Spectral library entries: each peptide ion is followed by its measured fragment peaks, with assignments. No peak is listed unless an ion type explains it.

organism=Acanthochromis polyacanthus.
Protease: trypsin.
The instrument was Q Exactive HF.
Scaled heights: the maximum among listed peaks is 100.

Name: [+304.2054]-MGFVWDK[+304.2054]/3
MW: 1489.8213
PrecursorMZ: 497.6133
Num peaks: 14
104.053 1 M immonium
159.091 100 W immonium
302.113 1 internal WD
305.209 11 cleaved tag
408.255 4 a(1)
436.249 14 b(1)
451.315 35 y(1)
493.272 36 b(2)
566.342 27 y(2)
612.344 26 a(3)
640.339 42 b(3)
711.413 7 a(4)
739.406 12 b(4)
752.418 9 y(3)
Estimated probability: 99%